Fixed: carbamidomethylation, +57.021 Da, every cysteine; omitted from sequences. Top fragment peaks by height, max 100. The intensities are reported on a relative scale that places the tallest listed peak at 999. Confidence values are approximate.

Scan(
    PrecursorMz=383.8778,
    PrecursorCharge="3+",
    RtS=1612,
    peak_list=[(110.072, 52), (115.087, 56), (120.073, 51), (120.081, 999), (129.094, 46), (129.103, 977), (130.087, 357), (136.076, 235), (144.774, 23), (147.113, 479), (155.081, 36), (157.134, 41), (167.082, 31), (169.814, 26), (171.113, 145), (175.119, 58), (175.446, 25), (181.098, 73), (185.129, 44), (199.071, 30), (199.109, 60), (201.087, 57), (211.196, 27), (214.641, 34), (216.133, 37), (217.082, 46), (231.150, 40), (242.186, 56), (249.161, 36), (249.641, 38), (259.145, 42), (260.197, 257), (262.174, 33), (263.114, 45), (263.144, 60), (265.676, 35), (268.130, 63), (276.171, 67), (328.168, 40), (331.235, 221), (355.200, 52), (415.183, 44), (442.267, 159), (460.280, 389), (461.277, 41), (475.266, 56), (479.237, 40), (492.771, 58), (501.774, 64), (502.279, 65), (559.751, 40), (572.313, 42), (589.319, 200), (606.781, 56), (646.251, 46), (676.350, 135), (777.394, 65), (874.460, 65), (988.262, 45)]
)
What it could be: {"FKPTSEEALK": "confident, 99%"}
Formula: C52H84N12O17 | Error: +3.3 ppm | Bonds covered: 9 of 9 | Species: Homo sapiens | Observed mass: 1148.612 Da
Annotated peaks: y1 147.11, y2 260.20, y3 331.24, y4 460.28, y5 589.32, y6 676.35, y7 777.39, y8 874.46, y9²⁺ 501.77, b2 276.17, y1-H2O 129.10, y1-NH3 130.09, y2-H2O 242.19, y4-H2O 442.27, y9-H2O²⁺ 492.77, b2-NH3 259.15, internal AL-CO 157.13, internal PT-CO 171.11, internal PT-H2O 181.10, internal AL 185.13, internal SE-H2O 199.07, internal PT 199.11, internal EA 201.09, internal SE 217.08, internal PTSE 415.18, immonium F 120.08, y9²⁺ 13C 502.28

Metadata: Organism of origin: Homo sapiens. The spectra were recorded with HCD fragmentation.